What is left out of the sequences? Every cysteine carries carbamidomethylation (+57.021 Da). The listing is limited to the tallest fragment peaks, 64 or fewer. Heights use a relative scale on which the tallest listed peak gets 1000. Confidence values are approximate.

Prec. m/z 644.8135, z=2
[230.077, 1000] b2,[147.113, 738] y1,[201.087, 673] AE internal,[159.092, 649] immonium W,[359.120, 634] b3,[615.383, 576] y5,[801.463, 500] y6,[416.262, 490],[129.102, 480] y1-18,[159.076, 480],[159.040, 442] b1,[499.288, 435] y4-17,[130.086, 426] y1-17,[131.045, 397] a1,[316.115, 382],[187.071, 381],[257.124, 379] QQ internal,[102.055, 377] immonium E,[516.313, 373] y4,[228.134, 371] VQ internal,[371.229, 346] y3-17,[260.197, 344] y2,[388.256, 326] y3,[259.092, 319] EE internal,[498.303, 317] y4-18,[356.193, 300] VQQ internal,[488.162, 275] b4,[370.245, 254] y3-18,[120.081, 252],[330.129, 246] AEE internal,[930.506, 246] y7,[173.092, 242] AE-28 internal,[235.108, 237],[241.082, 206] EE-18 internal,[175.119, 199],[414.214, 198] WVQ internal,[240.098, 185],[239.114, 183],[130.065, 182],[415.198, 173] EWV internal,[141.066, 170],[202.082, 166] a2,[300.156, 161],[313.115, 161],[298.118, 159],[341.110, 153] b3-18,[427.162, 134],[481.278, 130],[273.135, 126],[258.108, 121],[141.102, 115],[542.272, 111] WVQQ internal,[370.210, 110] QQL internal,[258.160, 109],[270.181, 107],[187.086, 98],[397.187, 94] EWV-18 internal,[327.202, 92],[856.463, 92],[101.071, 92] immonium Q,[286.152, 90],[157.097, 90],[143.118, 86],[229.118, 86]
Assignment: (carb)-DAEEWVQQLK 0.99
Chemical formula: C56H85N15O20
Calculated monoisotopic mass: 1287.6095 Da
Precursor error: +2.3 ppm
Backbone bonds with an ion: 9 of 9
Source protein: Src kinase-associated phosphoprotein 2 (SKAP2, O75563)
Location: 206-215

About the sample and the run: Biological source: Homo sapiens. Sample details: clinical group: histologically normal; time: adult; material: monocytes; extract: basic reversed-phase peptide fractionation; method: basic reversed-phase fractionation, LTQ Orbitrap Velos; fraction: 17. Protein digestion was performed with trypsin. Fragmented by HCD.